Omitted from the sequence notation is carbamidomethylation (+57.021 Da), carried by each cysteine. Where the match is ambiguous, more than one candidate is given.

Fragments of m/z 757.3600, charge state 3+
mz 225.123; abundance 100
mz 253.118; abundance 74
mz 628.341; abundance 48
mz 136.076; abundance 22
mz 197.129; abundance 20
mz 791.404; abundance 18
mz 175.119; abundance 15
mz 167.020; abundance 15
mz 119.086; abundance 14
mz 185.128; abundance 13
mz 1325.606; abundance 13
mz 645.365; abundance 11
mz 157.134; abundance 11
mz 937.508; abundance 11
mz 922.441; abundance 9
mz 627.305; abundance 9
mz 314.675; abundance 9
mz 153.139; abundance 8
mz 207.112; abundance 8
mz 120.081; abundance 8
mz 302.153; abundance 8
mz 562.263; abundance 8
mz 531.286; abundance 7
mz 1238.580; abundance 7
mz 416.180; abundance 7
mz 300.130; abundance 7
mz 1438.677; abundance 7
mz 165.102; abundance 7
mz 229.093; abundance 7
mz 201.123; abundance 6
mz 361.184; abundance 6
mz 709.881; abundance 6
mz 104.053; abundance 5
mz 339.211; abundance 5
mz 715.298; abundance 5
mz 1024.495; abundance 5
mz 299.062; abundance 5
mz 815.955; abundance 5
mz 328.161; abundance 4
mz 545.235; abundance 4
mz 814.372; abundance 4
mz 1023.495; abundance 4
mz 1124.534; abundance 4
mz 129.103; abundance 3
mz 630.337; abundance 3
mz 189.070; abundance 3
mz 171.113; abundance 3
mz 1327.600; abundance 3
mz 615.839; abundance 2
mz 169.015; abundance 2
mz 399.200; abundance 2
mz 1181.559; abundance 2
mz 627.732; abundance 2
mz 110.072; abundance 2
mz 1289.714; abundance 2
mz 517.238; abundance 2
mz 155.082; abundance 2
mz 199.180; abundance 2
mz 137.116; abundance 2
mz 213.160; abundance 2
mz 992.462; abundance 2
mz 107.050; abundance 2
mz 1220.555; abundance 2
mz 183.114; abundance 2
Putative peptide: (ac)-DLYANNVLSGGTTMYPGIADR
Probability correct: 99%
Modifications: acetylation on the N-terminus; Matched intensity: 54%; Backbone bonds with an ion: 12 of 20
Interpreted peaks:
* 104.05 = Imm-M
* 136.08 = Imm-Y
* 155.08 = internal PG
* 157.13 = internal IA-28
* 171.11 = internal GI
* 175.12 = y1
* 183.11 = internal LS-18
* 185.13 = internal IA
* 201.12 = internal LS
* 213.16 = internal VL
* 229.09 = internal NN
* 253.12 = b2-18
* 300.13 = internal ANN
* 314.68 = y6^2+
* 328.16 = internal NNV
* 361.18 = y3
* 399.20 = internal ANNV
* 416.18 = b3-18
* 531.29 = y5
* 628.34 = y6
* 715.30 = b6-18
* 791.40 = y7
* 814.37 = b7-18
* 922.44 = y8
* 1023.50 = y9
* 1024.50 = y9 iso1
* 1124.53 = y10
* 1181.56 = y11
* 1220.56 = y12-18
* 1238.58 = y12
* 1325.61 = y13
* 1438.68 = y14

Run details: Organism(s): Homo sapiens. Conditions of this sample: material: prostate tissue, FFPE radical prostatectomy; method: Super-SILAC spike-in standard, Q Exactive; extract: whole cell protein extract, FASP digest, SAX fractionation. Protease used: trypsin. Dissociation method: HCD.